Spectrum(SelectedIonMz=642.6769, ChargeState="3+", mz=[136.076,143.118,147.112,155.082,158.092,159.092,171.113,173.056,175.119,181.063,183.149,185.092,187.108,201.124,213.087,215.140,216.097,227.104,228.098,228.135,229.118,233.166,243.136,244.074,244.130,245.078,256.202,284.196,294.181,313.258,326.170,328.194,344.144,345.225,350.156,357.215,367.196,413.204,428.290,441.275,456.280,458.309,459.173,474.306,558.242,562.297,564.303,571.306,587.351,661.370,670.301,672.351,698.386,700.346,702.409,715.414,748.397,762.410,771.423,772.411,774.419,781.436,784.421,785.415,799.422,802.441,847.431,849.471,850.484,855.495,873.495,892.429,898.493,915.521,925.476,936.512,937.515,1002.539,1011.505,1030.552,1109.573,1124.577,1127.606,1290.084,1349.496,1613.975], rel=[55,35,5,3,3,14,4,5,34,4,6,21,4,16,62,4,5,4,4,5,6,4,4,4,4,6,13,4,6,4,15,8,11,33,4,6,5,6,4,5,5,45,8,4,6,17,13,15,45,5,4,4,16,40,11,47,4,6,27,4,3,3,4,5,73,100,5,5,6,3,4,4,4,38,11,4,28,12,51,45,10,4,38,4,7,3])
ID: KIDVDEVPDLSQELGIR
Probability: 0.98
Formula: C83H140N22O30
Calculated mass: 1925.0106 Da
Matched intensity: 74%
Bonds covered: 13 of 16
Source protein: Thioredoxin domain-containing protein (BJF96_g6890, A0A2J8CVA9)
Organism: Verticillium dahliae
Observed mass: 1925.009 Da
Peak identities: 143.118 (internal-LG-CO) | 158.092 (y1-NH3) | 171.113 (internal-LG) | 175.119 (y1) | 185.092 (internal-PD-CO) | 201.124 (internal-LS) | 213.087 (internal-PD) | 215.140 (internal-EL-CO) | 216.097 (internal-SQ) | 229.118 (internal-ID) | 243.136 (internal-EL) | 245.078 (internal-DE) | 284.196 (internal-LGI) | 294.181 (y5++) | 326.170 (internal-EVP) | 328.194 (y3-NH3) | 344.144 (internal-VDE) | 345.225 (y3) | 357.215 (b3) | 413.204 (internal-PDLS) | 428.290 (a4) | 441.275 (y4-NH3) | 456.280 (b4) | 458.309 (y4) | 459.173 (internal-DVDE) | 564.303 (y10++) | 571.306 (b5) | 587.351 (y5) | 670.301 (internal-PDLSQE) | 698.386 (y6-NH3) | 700.346 (b6) | 715.414 (y6) | 771.423 (a7) | 784.421 (y7-H2O) | 785.415 (y14++) | 799.422 (b7) | 802.441 (y7) | 898.493 (y8-NH3) | 915.521 (y8) | 1011.505 (b9) | 1030.552 (y9) | 1124.577 (b10) | 1127.606 (y10)

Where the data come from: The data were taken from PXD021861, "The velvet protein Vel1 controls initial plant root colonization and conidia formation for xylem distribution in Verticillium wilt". Sample source (organism): Verticillium dahliae JR2. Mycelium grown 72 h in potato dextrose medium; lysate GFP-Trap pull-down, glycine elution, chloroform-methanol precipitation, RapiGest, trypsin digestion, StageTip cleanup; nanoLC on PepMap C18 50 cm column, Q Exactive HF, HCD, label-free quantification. Sample details: strain: JR2; material: mycelium; medium: potato dextrose medium; time: 72 h growth; extract: GFP-Trap affinity pull-down. The protein sample was treated with trypsin for digestion. Instrument | Q Exactive HF. These are deconvoluted peaks, so an ion of higher charge, the precursor included, can appear at its 1+ m/z.